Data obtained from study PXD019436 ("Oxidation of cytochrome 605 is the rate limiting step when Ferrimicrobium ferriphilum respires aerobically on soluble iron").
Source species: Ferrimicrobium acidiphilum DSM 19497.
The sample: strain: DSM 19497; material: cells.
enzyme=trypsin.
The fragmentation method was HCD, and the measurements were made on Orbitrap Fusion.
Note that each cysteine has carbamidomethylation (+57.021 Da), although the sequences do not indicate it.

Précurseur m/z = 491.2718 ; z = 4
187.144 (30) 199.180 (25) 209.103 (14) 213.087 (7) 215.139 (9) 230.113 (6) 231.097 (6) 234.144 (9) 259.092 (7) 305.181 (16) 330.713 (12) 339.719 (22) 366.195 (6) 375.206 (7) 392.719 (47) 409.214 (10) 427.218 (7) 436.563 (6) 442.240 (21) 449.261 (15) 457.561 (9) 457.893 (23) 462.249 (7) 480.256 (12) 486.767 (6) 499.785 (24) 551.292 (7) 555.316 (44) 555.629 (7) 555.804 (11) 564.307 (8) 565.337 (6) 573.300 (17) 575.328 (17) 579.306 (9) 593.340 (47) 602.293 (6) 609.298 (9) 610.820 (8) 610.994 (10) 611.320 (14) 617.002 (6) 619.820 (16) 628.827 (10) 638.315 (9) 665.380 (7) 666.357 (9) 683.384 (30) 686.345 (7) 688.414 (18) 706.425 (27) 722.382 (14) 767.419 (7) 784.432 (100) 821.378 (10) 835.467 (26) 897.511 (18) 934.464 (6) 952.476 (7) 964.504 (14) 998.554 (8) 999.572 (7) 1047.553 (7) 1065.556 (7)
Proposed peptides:
1. LIAHGTIEETITQLHASK	0.99
Modified residues: none | Chemical formula: C86H144N24O28 | Error: -0.0 ppm | Share of listed intensity explained: 67% | Backbone bonds with an ion: 13 of 17 | Source protein: RNA polymerase-associated protein RapA (rapA, A0A0D8FVN3) | Protein positions: 1286-1303 | Species: Ferrimicrobium acidiphilum | Observed mass: 1961.058 Da
Assigned peaks: 234.144 is y2, 305.181 is y3, 442.240 is y4, 683.384 is y6, 784.432 is y7, 392.719 is y7²⁺, 897.511 is y8, 449.261 is y8²⁺, 998.554 is y9, 499.785 is y9²⁺, 564.307 is y10²⁺, 628.827 is y11²⁺, 555.629 is y15³⁺, 579.306 is y16³⁺, 617.002 is y17³⁺, 593.340 is b6, 706.425 is b7, 835.467 is b8, 964.504 is b9, 1065.556 is b10, 666.357 is y6-NH3, 619.820 is y11-H2O²⁺, 575.328 is b6-H2O, 688.414 is b7-H2O, 1047.553 is b10-H2O, 199.180 is a2, 486.767 is precursor-H2O⁴⁺, 187.144 is internal-TI-CO, 209.103 is internal-AH, 213.087 is internal-ET-H2O, 215.139 is internal-TI, 230.113 is internal-TQ, 231.097 is internal-ET, 259.092 is internal-EE, 480.256 is internal-TQLH